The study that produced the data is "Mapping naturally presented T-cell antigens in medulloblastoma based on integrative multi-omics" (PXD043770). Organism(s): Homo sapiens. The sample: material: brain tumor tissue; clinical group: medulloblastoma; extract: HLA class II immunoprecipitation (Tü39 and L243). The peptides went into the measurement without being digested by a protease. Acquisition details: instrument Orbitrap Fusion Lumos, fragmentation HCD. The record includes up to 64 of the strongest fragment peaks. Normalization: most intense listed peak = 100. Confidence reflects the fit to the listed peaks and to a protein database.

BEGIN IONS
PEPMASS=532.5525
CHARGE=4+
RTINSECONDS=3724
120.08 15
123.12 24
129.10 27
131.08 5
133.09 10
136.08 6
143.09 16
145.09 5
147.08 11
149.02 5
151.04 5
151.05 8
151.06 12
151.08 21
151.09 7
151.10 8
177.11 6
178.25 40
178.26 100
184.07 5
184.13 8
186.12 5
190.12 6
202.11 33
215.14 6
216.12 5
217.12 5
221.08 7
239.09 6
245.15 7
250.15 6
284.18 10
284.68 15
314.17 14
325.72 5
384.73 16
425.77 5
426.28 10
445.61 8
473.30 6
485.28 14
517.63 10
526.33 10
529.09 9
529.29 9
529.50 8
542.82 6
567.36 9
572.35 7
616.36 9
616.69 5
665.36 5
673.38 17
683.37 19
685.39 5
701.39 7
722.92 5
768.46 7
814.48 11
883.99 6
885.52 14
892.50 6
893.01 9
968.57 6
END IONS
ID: GTGKPLEVNFAKALELRGVQ [0.99]
PTMs: none; Elemental formula: C95H159N27O28; Error: -1.8 ppm; Explained intensity: 21%; Bond coverage: 10 of 19; Protein match: Laminin subunit alpha-2 (LAMA2, P24043); Protein's organism: Homo sapiens; Observed mass: 2126.181 Da; Order not fixed by the main ion series: G1-K4, P5-E7, A11-K12, L16-V19
Peak labels: immonium F at 120.08; a2 at 131.08; y1 at 147.08; y10++ at 542.82; y5 at 572.35; y11++ at 616.36; b7-H2O at 665.36; y12++ at 673.38; b7 at 683.37; y6 at 701.39; y13++ at 722.92; y7 at 814.48; y16-NH3++ at 883.99; y8 at 885.52; y16++ at 892.50; y16++ iso1 at 893.01